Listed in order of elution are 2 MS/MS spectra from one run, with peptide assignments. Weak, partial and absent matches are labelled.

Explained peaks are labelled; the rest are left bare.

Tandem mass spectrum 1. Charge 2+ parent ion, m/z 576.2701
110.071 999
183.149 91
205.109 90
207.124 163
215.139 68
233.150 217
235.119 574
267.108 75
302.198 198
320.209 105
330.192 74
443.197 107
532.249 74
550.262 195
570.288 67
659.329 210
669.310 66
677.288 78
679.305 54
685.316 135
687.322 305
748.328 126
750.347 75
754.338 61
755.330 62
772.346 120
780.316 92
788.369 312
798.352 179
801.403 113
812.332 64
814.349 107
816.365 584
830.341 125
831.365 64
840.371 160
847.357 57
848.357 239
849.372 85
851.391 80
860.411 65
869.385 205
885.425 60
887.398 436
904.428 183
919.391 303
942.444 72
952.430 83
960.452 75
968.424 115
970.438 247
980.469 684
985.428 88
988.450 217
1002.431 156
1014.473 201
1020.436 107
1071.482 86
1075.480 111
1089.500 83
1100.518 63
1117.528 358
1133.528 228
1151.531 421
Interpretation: unidentified

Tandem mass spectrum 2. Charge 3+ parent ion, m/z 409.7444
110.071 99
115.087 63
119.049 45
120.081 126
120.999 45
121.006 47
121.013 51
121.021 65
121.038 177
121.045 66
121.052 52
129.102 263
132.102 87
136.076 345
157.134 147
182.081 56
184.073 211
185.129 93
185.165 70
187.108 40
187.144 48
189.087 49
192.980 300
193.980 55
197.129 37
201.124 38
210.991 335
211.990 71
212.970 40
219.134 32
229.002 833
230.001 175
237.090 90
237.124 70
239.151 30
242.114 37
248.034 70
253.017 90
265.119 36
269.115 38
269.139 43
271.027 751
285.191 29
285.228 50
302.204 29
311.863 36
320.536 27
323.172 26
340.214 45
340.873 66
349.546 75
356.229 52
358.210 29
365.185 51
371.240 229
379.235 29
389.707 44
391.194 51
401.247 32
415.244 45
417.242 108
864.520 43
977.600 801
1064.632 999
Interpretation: no peptide assigned

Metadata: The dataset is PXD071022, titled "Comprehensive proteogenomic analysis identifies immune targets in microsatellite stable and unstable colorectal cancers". The biological material was derived from Homo sapiens. Sample conditions: material: primary tumor tissue (large intestine); clinical group: colorectal adenocarcinoma; extract: HLA class I peptides (W6/32 immunoprecipitation). Protease treatment was omitted before the peptides were measured. Instrument for these spectra: Orbitrap Ascend.